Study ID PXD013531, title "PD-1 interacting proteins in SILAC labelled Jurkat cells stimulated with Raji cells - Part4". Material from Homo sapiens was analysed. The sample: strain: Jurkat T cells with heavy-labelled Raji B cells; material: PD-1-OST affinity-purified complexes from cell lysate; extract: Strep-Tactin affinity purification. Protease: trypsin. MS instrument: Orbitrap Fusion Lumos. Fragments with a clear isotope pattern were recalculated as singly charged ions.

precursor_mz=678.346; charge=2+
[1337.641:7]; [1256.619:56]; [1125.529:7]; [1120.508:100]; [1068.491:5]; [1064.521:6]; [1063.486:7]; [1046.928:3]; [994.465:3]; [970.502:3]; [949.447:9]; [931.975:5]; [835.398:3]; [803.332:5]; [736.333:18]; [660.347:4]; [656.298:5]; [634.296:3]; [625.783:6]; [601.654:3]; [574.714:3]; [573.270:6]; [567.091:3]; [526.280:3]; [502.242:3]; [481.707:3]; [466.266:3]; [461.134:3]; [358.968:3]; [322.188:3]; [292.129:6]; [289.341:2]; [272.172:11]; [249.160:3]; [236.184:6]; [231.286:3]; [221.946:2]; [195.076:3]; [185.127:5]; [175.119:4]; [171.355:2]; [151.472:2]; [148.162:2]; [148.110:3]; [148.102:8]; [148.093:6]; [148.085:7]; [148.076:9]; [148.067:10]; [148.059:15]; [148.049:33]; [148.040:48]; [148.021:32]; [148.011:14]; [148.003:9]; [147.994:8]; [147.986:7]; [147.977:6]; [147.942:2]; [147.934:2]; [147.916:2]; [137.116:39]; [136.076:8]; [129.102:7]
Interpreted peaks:
immonium Y: 136.076
y1: 185.127
b2: 236.184
y4: 573.270
y5: 736.333
y6: 835.398
y7: 949.447
y8: 1063.486
y9: 1120.508
y10: 1256.619
Candidate: VK[+8.0142]GNNVYC[+57.0215]LDR[+10.0083]
ID confidence: 99%
Modifications: a heavy SILAC label on K2, carbamidomethylation on C8 and a heavy SILAC label on R11
Elemental formula: C44[13C]12H92N12[15N]6O18S
Theoretical neutral mass: 1354.6782 Da
Matched intensity: 36%
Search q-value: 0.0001
Observed mass: 1354.677 Da